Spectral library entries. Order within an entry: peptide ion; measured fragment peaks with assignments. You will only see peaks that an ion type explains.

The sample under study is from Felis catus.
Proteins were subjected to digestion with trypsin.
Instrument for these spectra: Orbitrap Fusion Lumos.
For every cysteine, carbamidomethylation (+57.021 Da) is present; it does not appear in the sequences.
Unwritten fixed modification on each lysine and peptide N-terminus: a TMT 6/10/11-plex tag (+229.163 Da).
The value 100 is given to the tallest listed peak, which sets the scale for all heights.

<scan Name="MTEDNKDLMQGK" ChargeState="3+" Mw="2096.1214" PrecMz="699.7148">
<m_z>230.170 333.215 361.210 376.275 433.297 561.355 591.301 646.831 692.394 694.041 696.406 703.373 706.327 768.892 805.477 818.434 820.362 832.921 861.432 868.964 920.506 1177.623</m_z>
<intensity>100 14 16 18 27 25 14 78 26 45 64 23 53 14 34 10 8 13 11 23 12 6</intensity>
<ann>"cleaved tag" "a1" "b1" "y1" "y2" "y3" "b3" "b7++" "y4" "precursor-NH3+++" "y8++" "b8++" "b4" "b9++" "y5" "y10++" "b5" "b10++" "b11++" "y11++" "y6" "b6"</ann>
</scan>
Confidence: 99%

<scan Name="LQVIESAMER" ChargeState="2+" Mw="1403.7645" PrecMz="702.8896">
<m_z>102.054 104.052 158.092 175.118 230.169 315.258 343.253 471.310 542.385 570.377 593.271 683.460 722.317 784.503 812.502 835.395 899.535 934.457 952.562 970.576 1062.517 1101.603 1230.641</m_z>
<intensity>9 9 14 51 100 22 36 34 12 28 20 24 17 11 24 16 17 16 12 20 40 15 15</intensity>
<ann>"imm E" "imm M" "y1-NH3" "y1" "cleaved tag" "a1" "b1" "b2" "a3" "b3" "y5" "b4" "y6" "a5" "b5" "y7" "b6" "y8" "b7-H2O" "b7" "y9" "b8" "b9"</ann>
</scan>
Confidence: 99%